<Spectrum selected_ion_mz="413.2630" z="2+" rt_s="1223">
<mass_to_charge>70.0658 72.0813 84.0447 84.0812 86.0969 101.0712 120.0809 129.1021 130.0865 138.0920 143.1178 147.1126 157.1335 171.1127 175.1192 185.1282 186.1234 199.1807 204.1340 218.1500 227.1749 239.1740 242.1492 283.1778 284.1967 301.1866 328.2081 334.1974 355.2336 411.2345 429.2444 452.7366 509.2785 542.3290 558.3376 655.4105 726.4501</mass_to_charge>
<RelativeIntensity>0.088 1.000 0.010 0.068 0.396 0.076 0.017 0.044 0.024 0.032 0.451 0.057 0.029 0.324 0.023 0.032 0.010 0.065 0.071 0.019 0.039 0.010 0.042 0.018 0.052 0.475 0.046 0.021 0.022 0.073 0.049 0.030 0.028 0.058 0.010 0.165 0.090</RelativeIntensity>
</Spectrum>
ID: VALIQPGK (0.99)
Modified residues: none
Molecular formula: C38H68N10O10
Calculated monoisotopic mass: 824.5120 Da
Mass error: -0.7 ppm
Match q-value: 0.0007
Observed mass: 824.511 Da
Termini: one end was not made by the enzyme
Residues the ladder does not order: none
Peak annotations:
ion	m/z
P immonium	70.0658
V immonium	72.0813
Q-NH3 immonium	84.0447
K-NH3 immonium	84.0812
L/I immonium	86.0969
Q immonium	101.0712
y1-H2O	129.1021
y1-NH3	130.0865
a2	143.1178
y1	147.1126
internal AL-CO	157.1335
b2	171.1127
internal AL	185.1282
y2-H2O	186.1234
internal LI-CO	199.1807
y2	204.1340
internal LI	227.1749
internal IQ	242.1492
y3-H2O	283.1778
b3	284.1967
y3	301.1866
y6++	328.2081
internal LIQ	355.2336
y4-H2O	411.2345
y4	429.2444
y5	542.3290
y6	655.4105
y7	726.4501

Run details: Recorded for this sample: method: data-dependent acquisition. Proteolysis was carried out with trypsin. Spectra were acquired by HCD fragmentation.